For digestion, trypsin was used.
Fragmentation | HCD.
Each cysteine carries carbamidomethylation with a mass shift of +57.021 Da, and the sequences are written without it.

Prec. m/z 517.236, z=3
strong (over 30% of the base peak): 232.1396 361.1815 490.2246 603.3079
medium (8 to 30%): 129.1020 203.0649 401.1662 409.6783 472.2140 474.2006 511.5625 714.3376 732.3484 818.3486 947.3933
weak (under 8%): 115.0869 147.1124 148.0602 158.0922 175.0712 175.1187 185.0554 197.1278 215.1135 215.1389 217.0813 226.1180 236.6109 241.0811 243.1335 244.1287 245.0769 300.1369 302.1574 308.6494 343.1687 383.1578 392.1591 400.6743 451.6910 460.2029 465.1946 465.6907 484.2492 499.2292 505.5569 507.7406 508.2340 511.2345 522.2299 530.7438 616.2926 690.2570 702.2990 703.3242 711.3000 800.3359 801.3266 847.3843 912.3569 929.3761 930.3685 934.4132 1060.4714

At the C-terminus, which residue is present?
Arginine, written R.

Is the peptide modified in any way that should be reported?
Negative.

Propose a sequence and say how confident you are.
{"KDKEDSDELEEGR": 0.99}

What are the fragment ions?
175.1187 (y1 +R), 232.1396 (y2 +G), 361.1815 (y3 +E), 490.2246 (y4 +E), 603.3079 (y5 +L), 302.1574 (y5(2+)), 732.3484 (y6 +E), 847.3843 (y7 +D), 934.4132 (y8 +S), 711.3000 (y12(2+)), 244.1287 (b2 +KD), 616.2926 (b5 +KED), 308.6494 (b5(2+)), 703.3242 (b6 +S), 818.3486 (b7 +D), 409.6783 (b7(2+)), 947.3933 (b8 +E), 474.2006 (b8(2+)), 1060.4714 (b9 +L), 530.7438 (b9(2+)), 158.0922 (y1-NH3), 215.1135 (y2-NH3), 343.1687 (y3-H2O), 472.2140 (y4-H2O), 236.6109 (y4-H2O(2+)), 714.3376 (y6-H2O), 702.2990 (y12-H2O(2+)), 226.1180 (b2-H2O), 300.1369 (b5-NH3(2+)), 800.3359 (b7-H2O), 801.3266 (b7-NH3), 400.6743 (b7-H2O(2+)), 401.1662 (b7-NH3(2+)), 929.3761 (b8-H2O), 930.3685 (b8-NH3), 465.1946 (b8-H2O(2+)), 465.6907 (b8-NH3(2+)), 522.2299 (b9-NH3(2+)), 511.2345 (precursor-H2O(3+)), 511.5625 (precursor-NH3(3+)), 175.0712 (DS-CO internal), 185.0554 (DS-H2O internal), 203.0649 (DS internal), 215.1389 (EL-CO internal), 217.0813 (ED-CO internal), 243.1335 (EL internal), 245.0769 (ED internal), 460.2029 (KEDS internal)

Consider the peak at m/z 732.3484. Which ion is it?
Peak m/z 732.3484 -> y6: the last 6 residues (ELEEGR), charge 1+.

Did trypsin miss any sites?
2, namely after K1 and K3.

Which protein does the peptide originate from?
REST corepressor 2 (RCOR2, Q8IZ40), residues 197 to 209.

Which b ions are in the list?
b2, b5, b6, b7, b8 and b9.